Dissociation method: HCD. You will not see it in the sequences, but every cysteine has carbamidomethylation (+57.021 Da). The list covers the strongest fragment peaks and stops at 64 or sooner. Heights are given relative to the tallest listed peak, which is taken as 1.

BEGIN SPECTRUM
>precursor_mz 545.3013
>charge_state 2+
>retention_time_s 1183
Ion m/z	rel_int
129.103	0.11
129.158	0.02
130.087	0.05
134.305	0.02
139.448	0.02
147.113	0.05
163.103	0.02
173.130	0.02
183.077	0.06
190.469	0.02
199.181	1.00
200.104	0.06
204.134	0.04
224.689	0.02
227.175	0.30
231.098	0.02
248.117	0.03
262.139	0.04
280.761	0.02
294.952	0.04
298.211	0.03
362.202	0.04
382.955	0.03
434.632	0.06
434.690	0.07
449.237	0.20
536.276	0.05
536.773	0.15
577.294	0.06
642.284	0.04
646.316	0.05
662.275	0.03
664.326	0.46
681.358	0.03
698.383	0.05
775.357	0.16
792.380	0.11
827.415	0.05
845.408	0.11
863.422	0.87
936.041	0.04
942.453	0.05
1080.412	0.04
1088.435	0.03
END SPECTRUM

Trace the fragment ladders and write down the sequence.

The precursor appears at m/z 545.3013 with charge 2+; its neutral mass is 1088.588 Da.

The y series goes from the C-terminus, and its starting value is water plus a proton (19.018):
y1 147.113: +128.095 = K
y2 204.134: +57.021 = G
y4 362.202: +158.068 = a gap (could be A + S, or G + T, in either order)
y5 449.237: +87.035 = S
y6 577.294: +128.057 = Q
y7 664.326: +87.032 = S
y8 792.380: +128.054 = Q
y9 863.422: +71.042 = A
Gap from the last y ion to MH+: 226.17 = tentatively L/I + L/I

Stepping through the b ions from the N-terminus, beginning from a proton (1.007):
b2 227.175: +226.168 = tentatively L/I + L/I
b3 298.211: +71.036 = A

So far the sequence reads (226.168 Da)AQSQS(158.068 Da)GK, with masses in place of the unread parts.

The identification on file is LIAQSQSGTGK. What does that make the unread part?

226.168 = LI (calculated 226.168)
158.068 = GT (calculated 158.069)
Its calculated mass is 1088.583 Da, and the precursor gives 1088.588.

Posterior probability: 99%
Peaks accounted for: 129.103 -> y1-H2O | 130.087 -> y1-NH3 | 147.113 -> y1 | 199.181 -> a2 | 200.104 -> int(AQ) | 204.134 -> y2 | 227.175 -> b2 | 298.211 -> b3 | 362.202 -> y4 | 449.237 -> y5 | 577.294 -> y6 | 646.316 -> y7-H2O | 664.326 -> y7 | 775.357 -> y8-NH3 | 792.380 -> y8 | 845.408 -> y9-H2O | 863.422 -> y9